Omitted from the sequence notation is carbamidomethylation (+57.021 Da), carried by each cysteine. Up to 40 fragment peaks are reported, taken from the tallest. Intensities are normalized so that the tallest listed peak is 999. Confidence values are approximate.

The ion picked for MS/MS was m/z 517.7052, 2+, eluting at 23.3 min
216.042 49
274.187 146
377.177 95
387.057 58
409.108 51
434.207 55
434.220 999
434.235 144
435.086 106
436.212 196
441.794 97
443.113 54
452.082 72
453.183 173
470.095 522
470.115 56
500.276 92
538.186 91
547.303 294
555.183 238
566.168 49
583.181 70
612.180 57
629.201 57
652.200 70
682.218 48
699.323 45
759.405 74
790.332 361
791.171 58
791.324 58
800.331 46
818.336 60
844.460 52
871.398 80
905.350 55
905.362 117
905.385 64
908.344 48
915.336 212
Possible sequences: {"EDY[+79.9663]ICVR": "almost certain"}
Mods: phosphorylation on Y3
Elemental formula: C40H64N11O17PS
From protein: Lysine-specific demethylase 5B (KDM5B, Q9UGL1)
Residues: 1528-1534
Species: Homo sapiens
Order taken from the database: V6-R7
Interpreted peaks:
  434.220 y3+
  470.095 b3-H2O+
  790.332 y5+
  547.303 y4+
  453.183 y6++
  274.187 y2+
  905.362 y6+
  583.181 b4-H2O+
  216.042 imm. Y(ph)

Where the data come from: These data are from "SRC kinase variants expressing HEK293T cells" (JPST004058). Sample species: Homo sapiens. Experimental condition: strain: HEK293T; material: cell lysate; extract: TiO2 phosphopeptide enrichment. Proteolysis: trypsin.